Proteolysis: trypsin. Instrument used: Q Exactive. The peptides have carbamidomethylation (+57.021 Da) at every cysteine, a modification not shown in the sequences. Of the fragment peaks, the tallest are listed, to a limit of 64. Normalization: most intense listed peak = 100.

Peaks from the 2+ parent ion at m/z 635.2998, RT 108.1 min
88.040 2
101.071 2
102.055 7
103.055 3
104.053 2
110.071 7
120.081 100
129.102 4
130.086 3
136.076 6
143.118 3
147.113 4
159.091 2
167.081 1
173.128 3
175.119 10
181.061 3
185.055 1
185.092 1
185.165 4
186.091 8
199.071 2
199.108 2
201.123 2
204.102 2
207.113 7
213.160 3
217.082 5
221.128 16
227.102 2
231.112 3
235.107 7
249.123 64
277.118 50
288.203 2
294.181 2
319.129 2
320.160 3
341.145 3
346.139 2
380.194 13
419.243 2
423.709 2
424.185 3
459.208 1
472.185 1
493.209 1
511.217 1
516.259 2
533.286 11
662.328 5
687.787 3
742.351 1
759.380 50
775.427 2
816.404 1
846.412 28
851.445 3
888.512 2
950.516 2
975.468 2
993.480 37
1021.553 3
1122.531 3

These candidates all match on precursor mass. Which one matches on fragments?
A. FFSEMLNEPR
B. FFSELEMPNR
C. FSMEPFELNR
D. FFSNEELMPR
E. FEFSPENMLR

E, i.e. FEFSPENMLR.

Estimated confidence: confident, 99%
Peaks accounted for: 102.055 E immonium, 104.053 M immonium, 120.081 F immonium, 167.081 SP-H2O internal, 175.119 y1, 185.092 SP internal, 199.108 PE-CO internal, 207.113 FS-CO internal, 227.102 PE internal, 235.107 FS internal, 249.123 a2, 277.118 b2, 288.203 y2, 341.145 PEN internal, 380.194 y6++, 419.243 y3, 423.709 y7++, 424.185 b3, 472.185 PENM internal, 493.209 b4-H2O, 511.217 b4, 516.259 y4-NH3, 533.286 y4, 662.328 y5, 742.351 y6-NH3, 759.380 y6, 846.412 y7, 975.468 y8-H2O, 993.480 y8, 1122.531 y9